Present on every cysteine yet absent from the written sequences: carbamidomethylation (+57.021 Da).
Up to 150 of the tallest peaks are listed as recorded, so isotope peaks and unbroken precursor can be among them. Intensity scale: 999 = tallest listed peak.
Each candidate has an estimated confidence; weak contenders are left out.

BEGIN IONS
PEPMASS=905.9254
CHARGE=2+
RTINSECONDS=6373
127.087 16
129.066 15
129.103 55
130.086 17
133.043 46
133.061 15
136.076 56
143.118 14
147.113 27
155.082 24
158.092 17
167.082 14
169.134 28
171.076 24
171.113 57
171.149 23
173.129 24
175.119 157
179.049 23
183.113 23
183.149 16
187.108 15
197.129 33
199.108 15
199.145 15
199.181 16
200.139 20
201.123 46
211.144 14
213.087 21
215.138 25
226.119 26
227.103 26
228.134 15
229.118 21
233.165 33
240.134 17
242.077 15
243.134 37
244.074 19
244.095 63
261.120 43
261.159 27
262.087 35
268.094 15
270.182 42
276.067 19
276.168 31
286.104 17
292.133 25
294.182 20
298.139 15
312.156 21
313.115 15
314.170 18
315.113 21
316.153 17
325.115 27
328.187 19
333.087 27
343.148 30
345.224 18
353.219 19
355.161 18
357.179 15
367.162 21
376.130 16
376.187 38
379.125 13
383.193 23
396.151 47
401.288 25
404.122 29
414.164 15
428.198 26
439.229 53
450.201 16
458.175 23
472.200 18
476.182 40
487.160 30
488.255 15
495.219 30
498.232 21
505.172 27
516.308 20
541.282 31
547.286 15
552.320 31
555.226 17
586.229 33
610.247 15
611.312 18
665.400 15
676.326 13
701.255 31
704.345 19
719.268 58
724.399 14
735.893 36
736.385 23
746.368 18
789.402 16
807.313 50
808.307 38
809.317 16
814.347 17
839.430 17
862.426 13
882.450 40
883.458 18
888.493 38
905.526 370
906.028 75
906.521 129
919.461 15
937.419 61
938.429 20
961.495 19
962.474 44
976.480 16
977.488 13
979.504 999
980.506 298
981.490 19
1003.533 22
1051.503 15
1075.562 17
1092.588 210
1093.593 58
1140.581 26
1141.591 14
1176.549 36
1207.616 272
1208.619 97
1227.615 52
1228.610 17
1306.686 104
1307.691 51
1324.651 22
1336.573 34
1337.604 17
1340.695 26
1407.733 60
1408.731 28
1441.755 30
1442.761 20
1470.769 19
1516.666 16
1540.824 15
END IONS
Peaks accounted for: PG-28 internal = 127.09, b2 = 129.07, C(cam) immonium = 133.04, Y immonium = 136.08, PG internal = 155.08, y1-17 = 158.09, TV-28 internal = 173.13, y1 = 175.12, TV-18 internal = 183.11, IP-28 internal = 183.15, TV internal = 201.12, IP internal = 211.14, DI internal = 229.12, CT-18 internal = 244.07, b3 = 244.10, CT internal = 262.09, DC internal = 276.07, y2 = 276.17, TVD-18 internal = 298.14, PGC internal = 315.11, TVD internal = 316.15, VDI internal = 328.19, GDC internal = 333.09, a4 = 376.13, DIPG internal = 383.19, b4 = 404.12, IPGC internal = 428.20, y3 = 439.23, DCTV internal = 476.18, b5-18 = 487.16, b5 = 505.17, PGCLL internal = 541.28, y4 = 552.32, b6-18 = 586.23, y5 = 665.40, b7-18 = 701.26, PGCLLY internal = 704.35, b7 = 719.27, b8-18 = 814.35, y7 = 882.45, y7 13C = 883.46, y8-18 = 961.50, y8-17 = 962.47, y8 = 979.50, y8 13C = 980.51, y9-17 = 1075.56, y9 = 1092.59, y9 13C = 1093.59, y10 = 1207.62, y10 13C = 1208.62, y11 = 1306.69, y11 13C = 1307.69, y12 = 1407.73, y12 13C = 1408.73
Putative IDs: {"AGDCTVDIPGCLLYTR": "very strong"}
Modifications: only the fixed ones
Molecular formula: C76H123N21O26S2
Mass error: -1.5 ppm
Share of listed intensity explained: 56%
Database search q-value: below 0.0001
Source protein: Queuine tRNA-ribosyltransferase accessory subunit 2 (Qtrt2, B8ZXI1)
Residues: 23-38
Species: Mus musculus
Precursor neutral mass: 1809.836 Da
Residues the ladder does not order: A1-G2, G10-C11

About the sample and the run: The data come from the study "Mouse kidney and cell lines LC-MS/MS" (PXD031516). Sample: Mus musculus. The sample: genotype: wild type. The proteins had been digested by trypsin. Frag. method: HCD.